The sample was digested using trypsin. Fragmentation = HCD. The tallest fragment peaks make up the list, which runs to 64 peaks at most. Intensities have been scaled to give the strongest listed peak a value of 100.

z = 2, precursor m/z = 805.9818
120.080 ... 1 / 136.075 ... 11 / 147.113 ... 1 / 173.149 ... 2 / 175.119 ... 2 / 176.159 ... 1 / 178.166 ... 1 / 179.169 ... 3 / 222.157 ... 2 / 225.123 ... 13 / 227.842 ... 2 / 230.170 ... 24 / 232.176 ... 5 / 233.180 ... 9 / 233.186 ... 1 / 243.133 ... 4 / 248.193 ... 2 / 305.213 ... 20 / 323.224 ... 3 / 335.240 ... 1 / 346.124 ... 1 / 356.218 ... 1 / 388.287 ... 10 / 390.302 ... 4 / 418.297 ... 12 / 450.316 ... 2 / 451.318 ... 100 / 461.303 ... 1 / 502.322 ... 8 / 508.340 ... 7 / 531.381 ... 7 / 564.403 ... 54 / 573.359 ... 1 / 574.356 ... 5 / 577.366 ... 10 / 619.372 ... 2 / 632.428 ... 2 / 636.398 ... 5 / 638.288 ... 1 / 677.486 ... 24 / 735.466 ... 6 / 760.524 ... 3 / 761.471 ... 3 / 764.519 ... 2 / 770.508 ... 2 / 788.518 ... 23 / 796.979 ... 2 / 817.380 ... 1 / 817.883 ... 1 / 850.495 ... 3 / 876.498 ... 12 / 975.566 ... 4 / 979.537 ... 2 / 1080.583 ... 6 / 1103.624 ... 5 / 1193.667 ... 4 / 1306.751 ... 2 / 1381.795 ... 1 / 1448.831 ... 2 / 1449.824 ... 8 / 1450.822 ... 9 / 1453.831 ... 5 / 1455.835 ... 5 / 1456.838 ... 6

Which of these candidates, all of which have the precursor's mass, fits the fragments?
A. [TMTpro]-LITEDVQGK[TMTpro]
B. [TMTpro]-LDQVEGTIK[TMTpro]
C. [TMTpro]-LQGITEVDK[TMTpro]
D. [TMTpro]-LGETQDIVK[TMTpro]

A.

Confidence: confident, 99%
Identified fragments: y1 (451.318); whole tag (305.213); b5 (876.498); b1 (418.297); b2 (531.381); y2 (508.340); y7 (1080.583); y4 (735.466); y3 (636.398); b7 (1103.624); b6 (975.566); a1 (390.302); y8 (1193.667); y5 (850.495); b4 (761.471); y6 (979.537); b3 (632.428); parent-H2O²⁺ (796.979); y3-NH3 (619.372); int(TED) (346.124)